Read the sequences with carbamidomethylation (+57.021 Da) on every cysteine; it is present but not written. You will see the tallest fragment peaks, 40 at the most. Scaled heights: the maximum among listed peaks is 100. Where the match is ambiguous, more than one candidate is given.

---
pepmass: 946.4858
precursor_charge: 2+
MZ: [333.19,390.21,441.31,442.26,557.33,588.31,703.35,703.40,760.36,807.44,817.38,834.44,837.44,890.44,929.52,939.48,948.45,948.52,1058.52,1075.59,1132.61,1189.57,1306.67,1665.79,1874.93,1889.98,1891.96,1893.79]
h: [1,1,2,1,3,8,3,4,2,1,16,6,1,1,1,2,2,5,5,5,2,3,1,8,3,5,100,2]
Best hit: IIK(hib)DFMIQGGDPTGTGR [good, 90%]
PTMs: hydroxyisobutyrylation on K3
Elemental formula: C82H134N22O27S
Intensity explained: 86%
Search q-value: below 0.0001
Protein match: Peptidyl-prolyl cis-trans isomerase-like 1 (Ppil1, Q9D0W5)
Location: 56-72
Organism: Mus musculus
Measured neutral mass: 1890.957 Da
Order not shown by the fragments: D4-F5, I7-Q8, P12-T13, T15-R17
Interpreted peaks: 1891.96 = p; 817.38 = y9; 1665.79 = y15; 588.31 = y6; 834.44 = b6; 1075.59 = b8; 1058.52 = y11; 703.40 = b5; 1189.57 = y12; 703.35 = y7; 760.36 = y8; 441.31 = b3; 1132.61 = b9; 929.52 = b7-H2O; 390.21 = y4; 333.19 = y3

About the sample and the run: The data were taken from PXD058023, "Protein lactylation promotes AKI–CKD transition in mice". Origin (species): Mus musculus. Recorded for this sample: material: kidney. The digestion used trypsin. What were the spectra measured on? timsTOF Pro. Multiply charged fragments may be listed at their singly charged m/z, since the data were charge-deconvoluted.